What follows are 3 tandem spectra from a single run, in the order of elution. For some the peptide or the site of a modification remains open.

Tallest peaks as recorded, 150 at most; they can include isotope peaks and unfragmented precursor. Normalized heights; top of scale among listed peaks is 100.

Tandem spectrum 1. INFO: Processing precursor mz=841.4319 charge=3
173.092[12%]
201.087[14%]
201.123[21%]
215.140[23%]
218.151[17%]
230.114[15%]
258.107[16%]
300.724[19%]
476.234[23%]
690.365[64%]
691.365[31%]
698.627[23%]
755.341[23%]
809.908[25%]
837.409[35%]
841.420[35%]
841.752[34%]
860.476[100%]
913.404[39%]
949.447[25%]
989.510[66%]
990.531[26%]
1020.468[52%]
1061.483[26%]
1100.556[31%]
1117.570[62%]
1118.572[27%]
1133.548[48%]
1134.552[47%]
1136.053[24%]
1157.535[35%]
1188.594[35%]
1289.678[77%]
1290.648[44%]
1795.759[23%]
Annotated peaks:
218.151 → y2
476.234 → y4
690.365 → y6
860.476 → y8
989.510 → y9
1117.570 → y10
1188.594 → y11
1289.678 → y12
1020.468 → b9
1133.548 → b10
201.123 → y2-NH3
1100.556 → y10-NH3
173.092 → internal TA
201.087 → internal EA
215.140 → internal IT
230.114 → internal QE-CO
258.107 → internal QE
691.365 → y6 isotope
1118.572 → y10 isotope
1134.552 → b10 isotope
Best match: IKESMTSENLVTAQEGITLEEAK with an M+1 precursor
Confidence: 0.90
Competing matches: none in contention
Bond coverage: 10 of 22 | Observed mass: 2521.274 Da (M+1 peak)

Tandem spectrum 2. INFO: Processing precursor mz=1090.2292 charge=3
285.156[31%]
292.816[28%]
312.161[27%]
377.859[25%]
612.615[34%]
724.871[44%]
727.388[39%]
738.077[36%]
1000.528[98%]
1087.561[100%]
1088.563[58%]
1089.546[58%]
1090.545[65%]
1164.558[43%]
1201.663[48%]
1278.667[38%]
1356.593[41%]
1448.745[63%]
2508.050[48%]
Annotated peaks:
1000.528 → y10
1087.561 → y11
285.156 → b3
1448.745 → b13
724.871 → b13(2+)
1088.563 → y11 isotope
Best match: VGQVTDYDKLTLDVFTNGTLSPDEAVSLAAK with an M+1 precursor
Confidence: 0.50
Competing matches: VGQVTDYDKLTLDVFTN[Deamidated]GTLSPDEAVSLAAK, 0.10
Either deamidation, or the instrument picked a heavier isotope.
Observed mass: 3267.666 Da (M+1 peak)

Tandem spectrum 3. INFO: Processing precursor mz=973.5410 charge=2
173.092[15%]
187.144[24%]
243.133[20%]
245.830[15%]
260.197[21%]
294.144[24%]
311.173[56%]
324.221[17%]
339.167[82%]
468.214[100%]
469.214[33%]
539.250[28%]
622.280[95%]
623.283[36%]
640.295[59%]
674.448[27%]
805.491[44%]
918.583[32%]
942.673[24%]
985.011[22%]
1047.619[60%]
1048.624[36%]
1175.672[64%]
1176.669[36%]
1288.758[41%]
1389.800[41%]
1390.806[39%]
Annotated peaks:
260.197 → y2
674.448 → y6
805.491 → y7
918.583 → y8
1047.619 → y9
1175.672 → y10
1288.758 → y11
1389.800 → y12
339.167 → b3-NH3
468.214 → b4-NH3
539.250 → b5-NH3
640.295 → b6-NH3
173.092 → internal AT
243.133 → internal IE
469.214 → b4-NH3 isotope
1048.624 → y9 isotope
1176.669 → y10 isotope
1390.806 → y12 isotope
Best match: QNIEATLQEIMSTLILK with an M+1 precursor
Confidence: 0.98
Competing matches: none in contention
Bond coverage: 8 of 16 | Observed mass: 1945.067 Da (M+1 peak)

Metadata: The study's record names Anaerostipes caccae and Pseudoramibacter alactolyticus. Sample conditions: material: cells; time: mid-exponential phase. Digestion of the proteins employed trypsin. Mass spectrometer: Q Exactive. Fragmentation method: HCD.